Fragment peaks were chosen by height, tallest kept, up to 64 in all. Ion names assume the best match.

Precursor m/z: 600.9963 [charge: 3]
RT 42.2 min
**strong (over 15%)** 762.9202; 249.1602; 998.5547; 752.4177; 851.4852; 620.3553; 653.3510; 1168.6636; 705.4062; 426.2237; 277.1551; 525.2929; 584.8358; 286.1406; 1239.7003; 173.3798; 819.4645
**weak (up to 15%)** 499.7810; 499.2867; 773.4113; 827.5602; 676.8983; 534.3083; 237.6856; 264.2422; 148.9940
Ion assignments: 249.1602 (a2), 277.1551 (b2), 286.1406 (internal LDG), 426.2237 (y4), 499.7810 (y9++), 525.2929 (y5), 584.8358 (y11++), 620.3553 (y12++), 653.3510 (y6), 676.8983 (y13++), 705.4062 (y14++), 752.4177 (y7), 762.9202 (y15++), 819.4645 (y16++), 851.4852 (y8), 998.5547 (y9), 1168.6636 (y11), 1239.7003 (y12)
Top hit: YLDGLAGLFVVQVGHGR
Confidence: almost certain
Alternatives: -
Modifications: none | Chemical formula: C83H129N23O22 | Monoisotopic mass: 1799.9683 Da | Explained intensity: 90% | Cleavages seen: 12 of 16 | Observed mass: 1799.967 Da | Order not shown by the fragments: G7-L8, G14-R17

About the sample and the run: Species sampled: Ferrimicrobium acidiphilum DSM 19497. Sample conditions: strain: DSM 19497; material: cells. Enzymatic digestion was performed using trypsin. The fragmentation method was HCD, and the measurements were made on Orbitrap Fusion.